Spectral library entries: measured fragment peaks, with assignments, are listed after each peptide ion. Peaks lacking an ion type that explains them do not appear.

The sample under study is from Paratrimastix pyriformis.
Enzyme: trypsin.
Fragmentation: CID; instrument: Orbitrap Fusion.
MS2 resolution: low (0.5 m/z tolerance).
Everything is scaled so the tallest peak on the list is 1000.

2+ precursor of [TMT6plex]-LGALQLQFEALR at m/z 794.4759
315.3/130 [a1]
342.2/51 [y3-NH3]
343.3/246 [b1]
359.2/221 [y3]
400.3/175 [b2]
443.3/116 [a3]
470.2/39 [y4-H2O]
471.3/386 [b3]
488.3/43 [y4]
584.3/339 [b4]
585.5/38 [b4 M+1]
618.4/46 [y5-NH3]
635.4/129 [y5]
684.4/43 [a5]
712.4/548 [b5]
763.4/153 [y6]
785.7/388 [parent-H2O^2+]
825.5/204 [b6]
876.6/230 [y7]
925.7/48 [a7]
953.7/448 [b7]
987.5/68 [y8-NH3]
1004.6/419 [y8]
1100.7/133 [b8]
1117.8/391 [y9]
1188.8/145 [y10]
1229.8/435 [b9]
1230.6/39 [b9 M+1]
1246.0/1000 [y11]
1300.9/221 [b10]
1413.9/231 [b11]
1414.9/40 [b11 M+1]
How sure: confident, 99%